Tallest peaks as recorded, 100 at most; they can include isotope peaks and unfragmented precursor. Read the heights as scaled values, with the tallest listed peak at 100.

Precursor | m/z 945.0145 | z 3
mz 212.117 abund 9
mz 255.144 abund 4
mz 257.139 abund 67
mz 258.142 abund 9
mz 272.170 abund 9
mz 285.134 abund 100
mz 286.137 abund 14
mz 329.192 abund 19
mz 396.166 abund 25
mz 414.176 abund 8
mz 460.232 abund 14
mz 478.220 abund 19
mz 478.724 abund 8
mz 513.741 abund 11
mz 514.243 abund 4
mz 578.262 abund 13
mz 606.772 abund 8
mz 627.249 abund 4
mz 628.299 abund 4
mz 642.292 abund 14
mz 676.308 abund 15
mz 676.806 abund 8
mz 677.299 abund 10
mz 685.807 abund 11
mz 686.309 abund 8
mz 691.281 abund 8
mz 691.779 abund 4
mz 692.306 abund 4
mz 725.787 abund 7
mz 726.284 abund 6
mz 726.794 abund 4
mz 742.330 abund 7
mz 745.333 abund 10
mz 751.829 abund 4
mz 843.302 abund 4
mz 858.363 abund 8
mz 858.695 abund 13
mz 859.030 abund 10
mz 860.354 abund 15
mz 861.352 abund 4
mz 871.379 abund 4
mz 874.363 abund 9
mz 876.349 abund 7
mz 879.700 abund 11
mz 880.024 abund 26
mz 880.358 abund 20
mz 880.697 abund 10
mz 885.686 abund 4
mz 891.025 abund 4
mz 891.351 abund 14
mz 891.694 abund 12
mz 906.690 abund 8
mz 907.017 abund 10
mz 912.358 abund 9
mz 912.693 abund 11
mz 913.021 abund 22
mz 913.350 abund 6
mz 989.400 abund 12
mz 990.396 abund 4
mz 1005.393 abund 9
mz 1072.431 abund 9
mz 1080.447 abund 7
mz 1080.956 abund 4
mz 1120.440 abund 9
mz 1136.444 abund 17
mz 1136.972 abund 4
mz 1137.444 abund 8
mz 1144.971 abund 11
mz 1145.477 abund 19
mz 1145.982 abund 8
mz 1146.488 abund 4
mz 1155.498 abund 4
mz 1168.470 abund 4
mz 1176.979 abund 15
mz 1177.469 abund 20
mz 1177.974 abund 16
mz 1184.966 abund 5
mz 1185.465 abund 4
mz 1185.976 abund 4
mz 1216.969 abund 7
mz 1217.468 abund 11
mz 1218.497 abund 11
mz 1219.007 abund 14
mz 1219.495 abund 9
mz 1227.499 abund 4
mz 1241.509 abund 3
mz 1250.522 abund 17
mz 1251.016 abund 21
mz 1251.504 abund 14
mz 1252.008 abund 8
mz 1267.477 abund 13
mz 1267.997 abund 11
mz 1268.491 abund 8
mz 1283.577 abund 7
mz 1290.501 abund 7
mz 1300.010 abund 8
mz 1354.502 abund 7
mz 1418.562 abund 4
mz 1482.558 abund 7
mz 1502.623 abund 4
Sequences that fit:
#1 HFESTGRAS(ph)AEGASMM(ox)EDS(ph)SEMGPR | 0.90
Chemical formula: C105H167N33O49P2S3; Calculated monoisotopic mass: 2832.0228 Da; Precursor error: -0.4 ppm; Share of listed intensity explained: 53%; Neutral mass: 2832.022 Da; Order not fixed by the main ion series: H1-F2, S4-E11, G12-A13, S14-D18, S20-E21, P24-R25
Annotated peaks: 255.144 y_2-NH3, 257.139 a_2, 258.142 a_2 M+1, 272.170 y_2, 285.134 b_2, 286.137 b_2 M+1, 329.192 y_3, 396.166 b_3-H2O, 414.176 b_3, 460.232 y_4, 478.220 b_9-H3PO4++, 478.724 b_9-H3PO4++ M+1, 513.741 b_10-H3PO4++, 514.243 b_10-H3PO4++ M+1, 578.262 b_11-H3PO4++, 606.772 b_12-H3PO4++, 627.249 b_11++, 642.292 b_13-H3PO4++, 676.308 y_6, 685.807 b_14-H3PO4++, 686.309 b_14-H3PO4++ M+1, 691.281 b_13++, 691.779 b_13++ M+1, 725.787 b_14-H2O++, 726.284 b_14-H2O++ M+1, 726.794 b_14-H2O++ M+2, 745.333 y_7-H3PO4, 843.302 y_7, 860.354 y_8-H3PO4, 861.352 y_8-H3PO4 M+1, 912.358 precursor-H3PO4+++, 912.693 precursor-H3PO4+++ M+1, 913.021 precursor-H3PO4+++ M+2, 913.350 precursor-H3PO4+++ M+3, 989.400 y_9-H3PO4, 990.396 y_9-H3PO4 M+1, 1136.444 y_10-H3PO4, 1137.444 y_10-H3PO4 M+1, 1155.498 b_11-H3PO4, 1267.477 y_11-H3PO4, 1268.491 y_11-H3PO4 M+1, 1283.577 b_13-H3PO4, 1354.502 y_12-H3PO4, 1482.558 y_14-H3PO4

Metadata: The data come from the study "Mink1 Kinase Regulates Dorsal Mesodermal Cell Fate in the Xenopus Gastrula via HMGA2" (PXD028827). Organism(s): Xenopus tropicalis. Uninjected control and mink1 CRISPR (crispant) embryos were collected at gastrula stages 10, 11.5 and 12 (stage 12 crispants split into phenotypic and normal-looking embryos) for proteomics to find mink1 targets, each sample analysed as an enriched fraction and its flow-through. Recorded for this sample: material: whole embryo lysate, soluble fraction; genotype: mink1 crispant; treatment: Cas9 with mink1 sgRNA injection; time: stage 10. The mass spectrometer was LTQ Orbitrap Elite.